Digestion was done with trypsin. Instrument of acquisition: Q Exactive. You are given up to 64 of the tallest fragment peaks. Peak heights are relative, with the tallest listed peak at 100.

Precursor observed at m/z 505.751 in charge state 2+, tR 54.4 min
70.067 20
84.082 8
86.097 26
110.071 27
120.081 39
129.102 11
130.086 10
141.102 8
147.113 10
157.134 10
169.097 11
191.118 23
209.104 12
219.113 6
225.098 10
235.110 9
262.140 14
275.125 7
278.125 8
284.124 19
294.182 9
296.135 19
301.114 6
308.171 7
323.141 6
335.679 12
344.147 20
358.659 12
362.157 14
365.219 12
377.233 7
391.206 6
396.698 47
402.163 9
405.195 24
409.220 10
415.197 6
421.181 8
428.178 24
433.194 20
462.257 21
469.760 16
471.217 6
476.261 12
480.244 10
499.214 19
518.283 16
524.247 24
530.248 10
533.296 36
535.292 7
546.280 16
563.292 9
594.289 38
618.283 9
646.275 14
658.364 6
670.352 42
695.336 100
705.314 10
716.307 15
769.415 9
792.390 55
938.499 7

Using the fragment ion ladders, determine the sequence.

Since the precursor at m/z 505.751 has charge 2+, its neutral mass is 1009.487 Da.

From a start of water plus a proton (19.018), the y ions read from the C-terminal end:
y1 147.113: +128.095 = K
y2 294.182: +147.069 = F
y3 365.219: +71.037 = A
y4 480.244: +115.025 = D
y5 594.289: +114.045 = N
y6 695.336: +101.047 = T
y7 792.390: +97.054 = P
Step from the final y ion to the whole peptide (MH+): 218.10 = a gap, perhaps A + F

Result: (218.10 Da)PTNDAFK, incomplete where a mass is shown.

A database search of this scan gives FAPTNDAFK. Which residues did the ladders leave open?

The gap of 218.10 is FA, calculated 218.106.
Peptide mass: 1009.487 Da (calculated).

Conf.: 99%
Annotated peaks:
695.336	y(6)
792.390	y(7)
396.698	y(7)²⁺
120.081	immonium F
594.289	y(5)
428.178	PTND internal
191.118	a(2)
70.067	immonium P
499.214	PTNDA internal
365.219	y(3)
129.102	y(1)-H2O
480.244	y(4)
147.113	y(1)
130.086	y(1)-NH3
402.163	TNDA internal
294.182	y(2)
84.082	immonium K-NH3
301.114	NDA internal
219.113	b(2)